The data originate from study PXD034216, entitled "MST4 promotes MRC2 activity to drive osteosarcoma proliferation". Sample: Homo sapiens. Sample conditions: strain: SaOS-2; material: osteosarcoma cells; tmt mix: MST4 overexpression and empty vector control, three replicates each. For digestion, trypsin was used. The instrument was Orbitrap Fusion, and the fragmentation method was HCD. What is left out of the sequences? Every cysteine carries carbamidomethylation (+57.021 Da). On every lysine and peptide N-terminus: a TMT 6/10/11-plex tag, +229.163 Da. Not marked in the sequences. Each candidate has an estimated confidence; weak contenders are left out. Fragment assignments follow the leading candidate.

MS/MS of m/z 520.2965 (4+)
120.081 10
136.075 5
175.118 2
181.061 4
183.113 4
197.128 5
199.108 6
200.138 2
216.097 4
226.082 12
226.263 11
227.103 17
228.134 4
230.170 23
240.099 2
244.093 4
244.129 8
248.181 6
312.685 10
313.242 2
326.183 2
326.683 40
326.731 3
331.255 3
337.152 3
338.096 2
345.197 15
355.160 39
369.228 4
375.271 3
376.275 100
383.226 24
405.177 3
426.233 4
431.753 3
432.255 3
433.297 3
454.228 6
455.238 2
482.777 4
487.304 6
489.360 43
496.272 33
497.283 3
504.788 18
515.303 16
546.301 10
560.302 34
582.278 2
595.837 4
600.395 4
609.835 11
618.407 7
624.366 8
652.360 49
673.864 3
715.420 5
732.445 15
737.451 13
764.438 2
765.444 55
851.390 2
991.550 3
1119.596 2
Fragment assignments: y1 +K (376.275), y2 +I (489.360), y3 +E (618.407), y4 +N (732.445), b1 +N(+0.98) (345.197), b3 +GL (515.303), b4 +H (652.360), b4^2 (326.683), b5 +L (765.444), b5^2 (383.226), b6^2 +P (431.753), b7^2 +E (496.272), b8 +Q (1119.596), b8^2 (560.302), b9^2 +V (609.835), b10^2 +Q (673.864), y3-H2O (600.395), y4-NH3 (715.420), a3 (487.304), a4 (624.366), a5 (737.451), internal PE-CO (199.108), internal QV-CO (200.138), internal NE-CO (216.097), internal NE-H2O (226.082), internal PE (227.103), internal QV (228.134), internal NE (244.093), internal PEQ-H2O (337.152), internal PEQ (355.160), internal PEQV (454.228), tag ion (230.170)
Match: N(+0.98)GLHLPEQVQNEIK - almost certain
Calculated monoisotopic mass: 2077.1573 Da; Share of listed intensity explained: 80%; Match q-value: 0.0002; From protein: Neurolysin, mitochondrial (NLN, Q9BYT8); Location: 176-189; Neutral mass: 2077.157 Da; Order taken from the database: G2-L3